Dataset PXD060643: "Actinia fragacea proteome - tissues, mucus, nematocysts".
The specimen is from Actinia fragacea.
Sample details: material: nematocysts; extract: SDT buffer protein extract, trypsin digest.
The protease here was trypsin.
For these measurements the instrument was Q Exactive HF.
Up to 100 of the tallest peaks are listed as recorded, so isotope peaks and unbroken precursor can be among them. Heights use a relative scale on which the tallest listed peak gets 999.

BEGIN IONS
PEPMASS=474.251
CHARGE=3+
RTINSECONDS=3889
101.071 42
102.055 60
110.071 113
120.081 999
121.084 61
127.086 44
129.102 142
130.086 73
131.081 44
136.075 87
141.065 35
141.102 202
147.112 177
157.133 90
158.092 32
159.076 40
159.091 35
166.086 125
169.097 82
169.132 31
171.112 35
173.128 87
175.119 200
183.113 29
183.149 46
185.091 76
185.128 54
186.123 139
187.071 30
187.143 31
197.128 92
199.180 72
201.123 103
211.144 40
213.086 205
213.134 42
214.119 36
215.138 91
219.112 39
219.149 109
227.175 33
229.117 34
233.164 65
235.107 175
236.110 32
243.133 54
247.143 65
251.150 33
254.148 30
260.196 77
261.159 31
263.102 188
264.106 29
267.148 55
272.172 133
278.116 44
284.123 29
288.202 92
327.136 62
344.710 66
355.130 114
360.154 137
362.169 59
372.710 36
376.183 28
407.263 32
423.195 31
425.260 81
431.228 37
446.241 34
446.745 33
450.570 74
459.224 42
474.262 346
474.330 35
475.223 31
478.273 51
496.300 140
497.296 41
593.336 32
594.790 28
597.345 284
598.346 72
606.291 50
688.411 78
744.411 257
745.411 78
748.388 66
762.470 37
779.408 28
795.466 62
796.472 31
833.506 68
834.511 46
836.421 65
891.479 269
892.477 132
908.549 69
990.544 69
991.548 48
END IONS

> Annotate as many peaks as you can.
m/z 175.119: y1+
m/z 288.202: y2+
m/z 425.260: y3+
m/z 213.134: y3++
m/z 496.300: y4+
m/z 597.345: y5+
m/z 744.411: y6+
m/z 372.710: y6++
m/z 891.479: y7+
m/z 446.241: y7++
m/z 990.544: y8+
m/z 450.570: y11+++
m/z 169.097: b2+
m/z 284.123: b3+
m/z 158.092: y1-NH3+
m/z 141.102: a2+
m/z 360.154: int PDF
m/z 362.169: int DFV
m/z 459.224: int PDFV
m/z 606.291: int PDFVF
m/z 110.071: H immonium
m/z 120.081: F immonium
m/z 121.084: F immonium 13C
m/z 446.745: y7++ 13C
m/z 598.346: y5+ 13C
m/z 745.411: y6+ 13C
m/z 892.477: y7+ 13C
m/z 991.548: y8+ 13C

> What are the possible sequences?
  APDFVFFTAHLR, 99%